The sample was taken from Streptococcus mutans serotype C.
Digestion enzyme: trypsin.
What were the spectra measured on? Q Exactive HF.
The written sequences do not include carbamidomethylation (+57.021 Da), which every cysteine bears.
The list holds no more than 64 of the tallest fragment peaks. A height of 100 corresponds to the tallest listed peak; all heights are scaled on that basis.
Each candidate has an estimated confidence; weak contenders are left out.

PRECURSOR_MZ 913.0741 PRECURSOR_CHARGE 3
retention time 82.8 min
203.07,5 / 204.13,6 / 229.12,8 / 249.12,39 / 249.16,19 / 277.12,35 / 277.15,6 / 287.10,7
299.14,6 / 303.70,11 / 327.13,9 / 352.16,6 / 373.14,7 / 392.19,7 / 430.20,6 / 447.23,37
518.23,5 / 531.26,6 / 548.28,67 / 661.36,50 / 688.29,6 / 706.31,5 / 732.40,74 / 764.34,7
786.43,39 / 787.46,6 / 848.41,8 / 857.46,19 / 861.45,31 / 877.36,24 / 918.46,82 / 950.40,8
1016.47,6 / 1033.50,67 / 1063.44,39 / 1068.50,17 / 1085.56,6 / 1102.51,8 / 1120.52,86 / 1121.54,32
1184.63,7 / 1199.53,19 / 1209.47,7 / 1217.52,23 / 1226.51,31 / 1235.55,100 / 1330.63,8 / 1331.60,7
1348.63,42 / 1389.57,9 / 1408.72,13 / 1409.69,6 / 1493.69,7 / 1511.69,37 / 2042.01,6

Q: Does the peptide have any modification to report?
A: Yep: deamidation on N15.

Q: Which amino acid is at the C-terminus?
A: Arginine, i.e. R.

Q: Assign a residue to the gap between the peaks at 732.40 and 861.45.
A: Gap: 129.05 | Match: glutamate (E) | Residue mass: 129.04

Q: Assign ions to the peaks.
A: 447.23 y(4), 548.28 y(5) +T, 661.36 y(6) +L, 732.40 y(7) +A, 861.45 y(8) +E, 918.46 y(9) +G, 1033.50 y(10) +N[Deamidated], 1120.52 y(11) +S, 1235.55 y(12) +D, 1348.63 y(13) +L, 1511.69 y(14) +Y, 1016.47 y(18)^2+, 277.12 b(2) +FE, 706.31 b(6), 877.36 b(8) +GN, 1063.44 b(9) +W, 1226.51 b(10) +Y, 1389.57 b(11) +Y, 430.20 y(4)-NH3, 531.26 y(5)-NH3, 1102.51 y(11)-H2O, 1217.52 y(12)-H2O, 1330.63 y(13)-H2O, 1331.60 y(13)-NH3, 1493.69 y(14)-H2O, 688.29 b(6)-H2O, 1209.47 b(10)-NH3, 249.12 a(2), 203.07 internal DS, 229.12 internal LD, 287.10 internal DGN, 299.14 internal YY-CO, 327.13 internal YY, 373.14 internal N[Deamidated]GEA

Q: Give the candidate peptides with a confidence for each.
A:
* FEADKDGNWYYLDSN[Deamidated]GEALTGSQR (prob. 0.99)

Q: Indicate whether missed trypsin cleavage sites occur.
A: Count: 1. Location: after K5.

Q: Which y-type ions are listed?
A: y4, y5, y6, y7, y8, y9, y10, y11, y12, y13, y14 and y18.

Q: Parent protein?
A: Glucosyltransferase-S (gtfD, P49331), residues 1377 to 1400.

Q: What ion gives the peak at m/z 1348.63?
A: The peak at m/z 1348.63 is the ion y(13), which here means the last 13 residues (LDSNGEALTGSQR), charge 1+.